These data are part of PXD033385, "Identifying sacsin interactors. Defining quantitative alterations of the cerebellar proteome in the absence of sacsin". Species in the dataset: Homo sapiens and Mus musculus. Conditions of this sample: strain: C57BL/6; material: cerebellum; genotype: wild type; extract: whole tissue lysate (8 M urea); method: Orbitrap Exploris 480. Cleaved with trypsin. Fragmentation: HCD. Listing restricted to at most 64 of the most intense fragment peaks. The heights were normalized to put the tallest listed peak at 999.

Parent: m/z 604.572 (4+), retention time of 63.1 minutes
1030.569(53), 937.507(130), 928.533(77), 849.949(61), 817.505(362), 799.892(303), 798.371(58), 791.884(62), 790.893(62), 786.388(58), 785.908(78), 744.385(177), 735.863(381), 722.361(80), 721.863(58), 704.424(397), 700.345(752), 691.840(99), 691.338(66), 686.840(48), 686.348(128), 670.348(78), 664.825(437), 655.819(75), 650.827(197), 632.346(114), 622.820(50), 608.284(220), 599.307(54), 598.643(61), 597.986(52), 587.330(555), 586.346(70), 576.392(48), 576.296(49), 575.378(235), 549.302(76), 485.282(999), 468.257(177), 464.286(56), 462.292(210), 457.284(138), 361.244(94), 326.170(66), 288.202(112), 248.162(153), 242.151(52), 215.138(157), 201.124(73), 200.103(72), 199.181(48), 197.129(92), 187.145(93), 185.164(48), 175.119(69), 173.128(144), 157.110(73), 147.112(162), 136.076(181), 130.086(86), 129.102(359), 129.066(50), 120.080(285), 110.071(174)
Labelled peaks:
- 147.112: y1+ +K
- 248.162: y2+ +T
- 361.244: y3+ +L
- 462.292: y4+ +T
- 575.378: y5+ +I
- 704.424: y6+ +E
- 817.505: y7+ +L
- 608.284: b10++
- 664.825: b11++ +L
- 700.345: b12++ +A
- 735.863: b13++ +A
- 799.892: b14++ +Q
- 129.102: y1-H2O+
- 130.086: y1-NH3+
- 928.533: y8-NH3+
- 120.080: b2-H2O++
- 655.819: b11-H2O++
- 691.338: b12-H2O++
- 790.893: b14-H2O++
- 173.128: int. SL-CO
- 187.145: int. IT-CO
- 197.129: int. IT-H2O
- 200.103: int. AQ
- 201.124: int. SL
- 215.138: int. IT
- 242.151: int. LQ
- 691.840: b12-H2O++ 13C
Ranked matches:
- KQDLQDERDSLAAQLEITLTK: almost certain
Elemental formula: C102H175N29O38
Intensity explained: 55%
Cleavages seen: 11 of 20
Observed mass: 2414.259 Da
Stretches of unproven order: K1-S10